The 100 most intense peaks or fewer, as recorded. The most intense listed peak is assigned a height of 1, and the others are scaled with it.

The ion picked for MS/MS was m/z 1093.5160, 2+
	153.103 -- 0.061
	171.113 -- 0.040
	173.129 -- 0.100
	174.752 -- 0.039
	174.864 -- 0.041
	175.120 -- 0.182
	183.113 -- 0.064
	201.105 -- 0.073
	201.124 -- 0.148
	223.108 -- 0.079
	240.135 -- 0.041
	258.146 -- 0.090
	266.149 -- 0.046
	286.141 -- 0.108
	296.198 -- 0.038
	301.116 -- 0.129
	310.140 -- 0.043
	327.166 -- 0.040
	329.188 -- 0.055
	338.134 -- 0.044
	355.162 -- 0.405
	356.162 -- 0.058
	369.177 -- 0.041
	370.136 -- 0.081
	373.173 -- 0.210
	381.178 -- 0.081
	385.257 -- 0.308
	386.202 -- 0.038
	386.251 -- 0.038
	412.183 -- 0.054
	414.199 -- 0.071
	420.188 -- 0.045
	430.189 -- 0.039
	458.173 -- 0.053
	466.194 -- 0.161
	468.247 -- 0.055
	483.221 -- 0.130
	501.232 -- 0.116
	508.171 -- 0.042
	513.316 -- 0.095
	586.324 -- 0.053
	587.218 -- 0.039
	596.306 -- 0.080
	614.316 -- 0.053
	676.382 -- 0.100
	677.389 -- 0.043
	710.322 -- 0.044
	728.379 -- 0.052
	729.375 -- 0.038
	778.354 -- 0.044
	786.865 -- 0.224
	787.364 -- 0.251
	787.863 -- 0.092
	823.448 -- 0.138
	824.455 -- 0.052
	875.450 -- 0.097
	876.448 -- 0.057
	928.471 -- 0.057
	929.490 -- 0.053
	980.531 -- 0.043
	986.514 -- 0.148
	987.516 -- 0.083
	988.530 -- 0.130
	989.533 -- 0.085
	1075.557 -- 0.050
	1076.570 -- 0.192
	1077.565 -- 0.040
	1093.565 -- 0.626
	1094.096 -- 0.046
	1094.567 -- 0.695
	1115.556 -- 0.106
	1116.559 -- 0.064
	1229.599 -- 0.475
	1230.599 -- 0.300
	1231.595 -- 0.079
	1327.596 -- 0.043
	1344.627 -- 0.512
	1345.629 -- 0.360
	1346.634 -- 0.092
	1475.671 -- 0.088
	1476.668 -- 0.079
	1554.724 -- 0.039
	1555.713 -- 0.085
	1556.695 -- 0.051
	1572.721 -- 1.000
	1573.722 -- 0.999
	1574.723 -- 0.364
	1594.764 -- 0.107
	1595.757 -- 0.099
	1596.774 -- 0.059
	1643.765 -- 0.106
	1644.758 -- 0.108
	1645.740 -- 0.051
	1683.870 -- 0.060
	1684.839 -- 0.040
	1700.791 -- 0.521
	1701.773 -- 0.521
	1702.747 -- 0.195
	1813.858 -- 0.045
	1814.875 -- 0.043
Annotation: 171.11 (IG internal); 173.13 (IS-CO internal); 175.12 (y1); 183.11 (IS-H2O internal); 201.12 (IS internal); 258.15 (a3); 286.14 (b3); 355.16 (b4-H2O); 356.16 (b4-H2O isotope); 373.17 (b4); 385.26 (y3); 458.17 (PMN(deam)N internal); 468.25 (b5-H2O); 513.32 (y4); 586.32 (a7); 587.22 (PMN(deam)NE internal); 596.31 (b7-H2O); 614.32 (b7); 676.38 (y5); 677.39 (y5 isotope); 778.35 (y12-NH3²⁺); 786.87 (y12²⁺); 787.36 (y12²⁺ isotope); 787.86 (y12²⁺ 2nd isotope); 823.45 (y6); 824.46 (y6 isotope); 986.51 (y7); 987.52 (y7 isotope); 1115.56 (y8); 1116.56 (y8 isotope); 1229.60 (y9); 1230.60 (y9 isotope); 1231.60 (y9 2nd isotope); 1327.60 (y10-NH3); 1344.63 (y10); 1345.63 (y10 isotope); 1346.63 (y10 2nd isotope); 1475.67 (y11); 1476.67 (y11 isotope); 1554.72 (y12-H2O); 1572.72 (y12); 1573.72 (y12 isotope); 1574.72 (y12 2nd isotope); 1643.77 (y13); 1644.76 (y13 isotope); 1700.79 (y14); 1813.86 (y15); 1814.88 (y15 isotope)
Peptide: GDISIGAPMN(deam)NEYFYQPLR
ID confidence: high
Chemical formula: C98H144N24O31S
Monoisotopic mass: 2185.0150 Da
Share of listed intensity explained: 63%
Backbone bonds with an ion: 15 of 18
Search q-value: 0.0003
Neutral mass: 2185.017 Da
Stretches of unproven order: G1-I3, P17-L18

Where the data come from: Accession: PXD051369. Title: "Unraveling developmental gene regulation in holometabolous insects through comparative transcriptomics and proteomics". Derived from Bombyx mori. Cleavage enzyme: trypsin. The measurements used Orbitrap Exploris 480 as the mass spectrometer and HCD for fragmentation.